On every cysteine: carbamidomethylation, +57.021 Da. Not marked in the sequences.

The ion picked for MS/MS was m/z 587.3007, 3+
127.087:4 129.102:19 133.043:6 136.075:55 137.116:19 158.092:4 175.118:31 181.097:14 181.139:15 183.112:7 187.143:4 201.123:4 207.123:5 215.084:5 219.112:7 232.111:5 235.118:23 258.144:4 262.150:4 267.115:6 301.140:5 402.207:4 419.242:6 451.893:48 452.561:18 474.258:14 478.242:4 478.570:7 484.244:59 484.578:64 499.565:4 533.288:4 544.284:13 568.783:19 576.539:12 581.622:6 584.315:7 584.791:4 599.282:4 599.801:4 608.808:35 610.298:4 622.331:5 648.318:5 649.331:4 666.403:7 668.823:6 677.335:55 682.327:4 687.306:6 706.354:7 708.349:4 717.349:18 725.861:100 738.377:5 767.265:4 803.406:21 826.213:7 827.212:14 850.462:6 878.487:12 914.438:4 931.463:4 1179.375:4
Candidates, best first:
1) [-17.0265]-QVVPHERQPGTEMLR	firm, 99%
Modified residues: cyclisation to pyroglutamate on the N-terminus
Calculated monoisotopic mass: 1758.8835 Da
Share of listed intensity explained: 51%
Backbone bonds with an ion: 9 of 14
Stretches of unproven order: Q1-V3, E6-R7, T11-E12, M13-L14
Peak labels: y(1) at 175.12, y(3) at 419.24, y(5) at 649.33, y(6) at 706.35, y(7) at 803.41, y(7)^2+ at 402.21, y(8) at 931.46, y(10)^2+ at 608.81, y(11)^2+ at 677.34, y(12)^2+ at 725.86, y(12)^3+ at 484.24, b(5) at 544.28, y(1)-17 at 158.09, y(8)-17 at 914.44, y(10)-18^2+ at 599.80, y(11)-17^2+ at 668.82, y(12)-17^2+ at 717.35, a(2) at 183.11, precursor-17^3+ at 581.62, internal-PHERQ at 648.32, y(12)^3+ iso1 at 484.58

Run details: The sample originates from Homo sapiens. Sample details: strain: MDA-MB-231; material: conditioned medium (secretome); method: SILAC, Q Exactive. Protein digestion was performed with trypsin. Method used for fragmentation: HCD.